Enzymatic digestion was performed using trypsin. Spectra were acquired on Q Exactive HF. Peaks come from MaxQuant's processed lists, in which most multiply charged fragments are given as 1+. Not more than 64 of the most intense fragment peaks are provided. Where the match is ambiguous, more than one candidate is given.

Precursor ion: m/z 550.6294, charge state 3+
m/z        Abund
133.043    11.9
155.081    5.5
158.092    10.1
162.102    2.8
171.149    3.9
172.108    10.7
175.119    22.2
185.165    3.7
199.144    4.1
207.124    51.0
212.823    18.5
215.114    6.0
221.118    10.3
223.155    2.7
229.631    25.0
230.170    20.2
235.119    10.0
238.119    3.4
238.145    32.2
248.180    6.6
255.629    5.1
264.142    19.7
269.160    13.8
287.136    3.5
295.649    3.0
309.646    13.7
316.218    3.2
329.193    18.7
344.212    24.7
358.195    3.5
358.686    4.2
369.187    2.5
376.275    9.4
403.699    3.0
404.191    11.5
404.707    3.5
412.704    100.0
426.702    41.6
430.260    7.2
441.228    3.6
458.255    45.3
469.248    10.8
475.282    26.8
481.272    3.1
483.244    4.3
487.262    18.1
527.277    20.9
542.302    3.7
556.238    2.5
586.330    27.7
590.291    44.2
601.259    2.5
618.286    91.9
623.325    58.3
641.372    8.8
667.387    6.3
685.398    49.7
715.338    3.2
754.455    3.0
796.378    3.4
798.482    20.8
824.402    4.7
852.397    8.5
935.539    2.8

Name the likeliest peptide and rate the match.
[TMT6plex]-NNC[Carbamidomethyl]PHIVVGTPGR (99%)

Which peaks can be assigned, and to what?
618.286 = b3 | 207.124 = int. PH-CO | 685.398 = y7 | 458.255 = b2 | 590.291 = a3 | 426.702 = b5²⁺ | 586.330 = y6 | 344.212 = b1 | 175.119 = y1 | 798.482 = y8 | 230.170 = tag ion | 329.193 = y3 | 487.262 = y5 | 133.043 = Imm-C(cam) | 469.248 = y5-H2O | 158.092 = y1-NH3 | 235.119 = int. PH | 852.397 = b5 | 430.260 = a2 | 667.387 = y7-H2O | 215.114 = y2-NH3 | 155.081 = int. PG | 824.402 = a5 | 483.244 = b6²⁺ | 199.144 = int. VV | 171.149 = int. VV-CO | 441.228 = b2-NH3 | 715.338 = b4 | 316.218 = a1 | 935.539 = y9 | 601.259 = b3-NH3